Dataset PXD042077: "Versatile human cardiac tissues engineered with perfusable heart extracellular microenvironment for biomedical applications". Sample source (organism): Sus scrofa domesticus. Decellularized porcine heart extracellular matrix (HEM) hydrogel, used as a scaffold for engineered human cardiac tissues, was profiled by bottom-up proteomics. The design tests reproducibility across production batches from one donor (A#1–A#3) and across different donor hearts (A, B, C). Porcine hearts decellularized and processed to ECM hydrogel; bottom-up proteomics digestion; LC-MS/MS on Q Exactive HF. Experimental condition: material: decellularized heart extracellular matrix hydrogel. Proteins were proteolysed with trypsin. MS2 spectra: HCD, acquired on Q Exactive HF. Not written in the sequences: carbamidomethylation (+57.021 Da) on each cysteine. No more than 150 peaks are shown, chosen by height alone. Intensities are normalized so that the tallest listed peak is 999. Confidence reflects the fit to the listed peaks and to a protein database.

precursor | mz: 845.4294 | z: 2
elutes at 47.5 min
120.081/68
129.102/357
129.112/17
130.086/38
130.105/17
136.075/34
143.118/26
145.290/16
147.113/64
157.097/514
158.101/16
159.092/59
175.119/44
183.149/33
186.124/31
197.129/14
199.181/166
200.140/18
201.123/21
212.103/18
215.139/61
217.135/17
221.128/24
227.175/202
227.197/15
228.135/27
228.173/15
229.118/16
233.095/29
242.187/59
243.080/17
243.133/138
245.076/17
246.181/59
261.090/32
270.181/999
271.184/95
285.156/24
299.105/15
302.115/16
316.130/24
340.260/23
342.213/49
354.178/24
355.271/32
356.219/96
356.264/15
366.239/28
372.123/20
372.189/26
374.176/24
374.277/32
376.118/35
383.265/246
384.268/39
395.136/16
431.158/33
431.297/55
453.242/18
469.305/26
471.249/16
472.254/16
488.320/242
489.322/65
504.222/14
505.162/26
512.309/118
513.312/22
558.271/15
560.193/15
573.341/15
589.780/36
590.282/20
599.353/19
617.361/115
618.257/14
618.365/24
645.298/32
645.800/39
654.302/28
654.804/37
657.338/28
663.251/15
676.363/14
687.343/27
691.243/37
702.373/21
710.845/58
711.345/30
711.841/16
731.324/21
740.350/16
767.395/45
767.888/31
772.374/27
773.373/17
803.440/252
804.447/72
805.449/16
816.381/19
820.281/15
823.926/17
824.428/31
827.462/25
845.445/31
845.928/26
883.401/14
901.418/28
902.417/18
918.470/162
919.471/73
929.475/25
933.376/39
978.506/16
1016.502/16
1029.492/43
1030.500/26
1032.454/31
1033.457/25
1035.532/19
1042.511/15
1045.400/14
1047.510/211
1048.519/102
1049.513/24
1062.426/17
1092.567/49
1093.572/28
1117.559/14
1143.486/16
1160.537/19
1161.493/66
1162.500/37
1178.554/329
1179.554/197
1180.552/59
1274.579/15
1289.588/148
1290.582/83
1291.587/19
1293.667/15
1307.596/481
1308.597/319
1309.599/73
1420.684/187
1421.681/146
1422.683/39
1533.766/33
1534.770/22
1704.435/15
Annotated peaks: 270.181 (b2); 157.097 (b1); 1307.596 (y11); 129.102 (a1); 1178.554 (y10); 1308.597 (y11 isotope); 803.440 (y7); 383.265 (b3); 488.320 (y5); 1047.510 (y9); 227.175 (int. LI); 1179.554 (y10 isotope); 1420.684 (y12); 199.181 (int. LI-CO); 918.470 (y8); 1289.588 (y11-H2O); 1421.681 (y12 isotope); 243.133 (int. IE); 512.309 (b4); 617.361 (y6); 1048.519 (y9 isotope); 356.219 (int. LIE); 271.184 (b2 isotope); 1290.582 (y11-H2O isotope); 1309.599 (y11 2nd isotope); 919.471 (y8 isotope); 804.447 (y7 isotope); 489.322 (y5 isotope); 147.113 (y1); 215.139 (int. IE-CO); 159.092 (immonium W); 242.187 (a2); 246.181 (y2); 1180.552 (y10 2nd isotope); 710.845 (y12²⁺); 431.297 (y4); 342.213 (int. GGKV); 1029.492 (y9-H2O); 1422.683 (y12 2nd isotope); 384.268 (b3 isotope); 645.800 (y11-H2O²⁺ isotope); 130.086 (y1-NH3); 654.804 (y11²⁺ isotope); 589.780 (y10²⁺); 376.118 (int. MED); 1533.766 (y13); 431.158 (int. EDW); 355.271 (a3); 645.298 (y11-H2O²⁺); 261.090 (int. EM); 374.277 (y3); 186.124 (int. GK); 711.345 (y12²⁺ isotope); 233.095 (int. EM-CO); 654.302 (y11²⁺); 772.374 (b13²⁺); 1030.500 (y9-H2O isotope); 372.189 (int. EGGK); 505.162 (int. EMED); 1049.513 (y9 2nd isotope); 316.130 (int. WE); 374.176 (int. IEM); 618.365 (y6 isotope); 1534.770 (y13 isotope); 513.312 (b4 isotope); 590.282 (y10²⁺ isotope); 1160.537 (y10-H2O); 599.353 (y6-H2O); 1291.587 (y11-H2O 2nd isotope); 245.076 (int. ED); 243.080 (int. EM-H2O); 130.105 (a1 isotope); 302.115 (int. DW); 158.101 (b1 isotope); 711.841 (y12²⁺ 2nd isotope); 805.449 (y7 2nd isotope); 356.264 (y3-H2O); 228.173 (y2-H2O)
Assignment: [Carbamyl]-LLIEMEDWEGGKVK
Confidence: probable
Mods: carbamylation on the N-terminus
Theoretical neutral mass: 1688.8444 Da
Precursor mass error: -0.1 ppm
Backbone bonds with an ion: 13 of 13
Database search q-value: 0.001
Observed mass: 1688.844 Da
Residues whose order the peaks leave open: none